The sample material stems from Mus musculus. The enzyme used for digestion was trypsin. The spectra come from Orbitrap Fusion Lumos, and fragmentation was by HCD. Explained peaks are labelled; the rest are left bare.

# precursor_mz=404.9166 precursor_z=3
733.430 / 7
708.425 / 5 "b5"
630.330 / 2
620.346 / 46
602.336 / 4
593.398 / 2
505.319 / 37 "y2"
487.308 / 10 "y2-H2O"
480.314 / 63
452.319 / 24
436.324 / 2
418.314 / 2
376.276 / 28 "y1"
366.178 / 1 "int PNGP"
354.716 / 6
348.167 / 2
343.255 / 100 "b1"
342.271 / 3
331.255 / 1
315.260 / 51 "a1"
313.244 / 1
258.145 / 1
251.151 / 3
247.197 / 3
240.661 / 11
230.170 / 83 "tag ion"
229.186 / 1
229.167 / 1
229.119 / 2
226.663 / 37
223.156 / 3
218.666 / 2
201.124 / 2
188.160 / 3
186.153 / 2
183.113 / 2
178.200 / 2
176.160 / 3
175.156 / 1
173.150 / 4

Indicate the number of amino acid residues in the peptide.
The peptide has 7 residues.

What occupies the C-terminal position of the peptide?
It is lysine (K).

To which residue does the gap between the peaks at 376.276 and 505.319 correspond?
The peaks are 129.043 apart, matching glutamate (E) with residue mass 129.043.

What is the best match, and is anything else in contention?
- [+229.1629]-LPNGPEK[+229.1629] - 85%

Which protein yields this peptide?
Adenomatous polyposis coli protein 2 (Apc2, Q9Z1K7), residues 1738 to 1744.